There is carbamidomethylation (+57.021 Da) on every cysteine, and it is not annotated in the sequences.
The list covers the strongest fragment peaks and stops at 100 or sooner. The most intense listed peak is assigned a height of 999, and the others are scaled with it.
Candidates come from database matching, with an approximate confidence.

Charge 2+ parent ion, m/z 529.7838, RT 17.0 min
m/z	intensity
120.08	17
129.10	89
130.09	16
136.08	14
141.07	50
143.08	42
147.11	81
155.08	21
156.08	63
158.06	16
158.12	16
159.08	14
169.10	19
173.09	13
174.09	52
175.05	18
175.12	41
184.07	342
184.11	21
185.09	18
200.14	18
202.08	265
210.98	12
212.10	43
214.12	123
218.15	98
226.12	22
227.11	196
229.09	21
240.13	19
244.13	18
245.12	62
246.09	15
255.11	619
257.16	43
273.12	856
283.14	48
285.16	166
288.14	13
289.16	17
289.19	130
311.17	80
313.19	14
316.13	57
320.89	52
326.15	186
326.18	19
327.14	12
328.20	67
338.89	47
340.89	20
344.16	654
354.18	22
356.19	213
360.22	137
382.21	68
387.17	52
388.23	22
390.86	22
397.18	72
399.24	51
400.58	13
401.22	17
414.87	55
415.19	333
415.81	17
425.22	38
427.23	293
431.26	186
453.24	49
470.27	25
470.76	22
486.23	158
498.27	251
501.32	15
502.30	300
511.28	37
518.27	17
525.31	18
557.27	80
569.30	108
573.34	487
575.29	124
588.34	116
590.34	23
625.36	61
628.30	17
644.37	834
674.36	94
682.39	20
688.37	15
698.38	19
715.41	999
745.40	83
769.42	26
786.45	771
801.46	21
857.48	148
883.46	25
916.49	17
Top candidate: (carb)-GTAAAAAAAAAAK (high)
Mass error: +1.3 ppm | Bonds covered: 11 of 12 | Source protein: Large ribosomal subunit protein eL14 (RPL14, P50914) | Location: 148-160 | Organism: Homo sapiens | Measured neutral mass: 1057.553 Da | Order taken from the database: G1-T2
Ions assigned: 129.10 [y1-H2O], 130.09 [y1-NH3], 143.08 [internal AA], 147.11 [y1], 155.08 [internal TA-H2O], 173.09 [internal TA], 174.09 [a2], 184.07 [b2-H2O], 200.14 [y2-H2O], 202.08 [b2], 214.12 [internal AAA], 218.15 [y2], 226.12 [internal TAA-H2O], 244.13 [internal TAA], 245.12 [a3], 255.11 [b3-H2O], 273.12 [b3], 285.16 [internal AAAA], 289.19 [y3], 326.15 [b4-H2O], 344.16 [b4], 360.22 [y4], 397.18 [b5-H2O], 415.19 [b5], 431.26 [y5], 470.76 [y12-H2O^2], 486.23 [b6], 502.30 [y6], 557.27 [b7], 573.34 [y7], 628.30 [b8], 644.37 [y8], 698.38 [y9-NH3], 715.41 [y9], 769.42 [y10-NH3], 786.45 [y10], 857.48 [y11]

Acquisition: The sample comes from Homo sapiens. Conditions of this sample: run type: fraction series; strain: HEK293; material: cells; fraction: 08. Proteolysis: trypsin. Precursor fragmentation: HCD.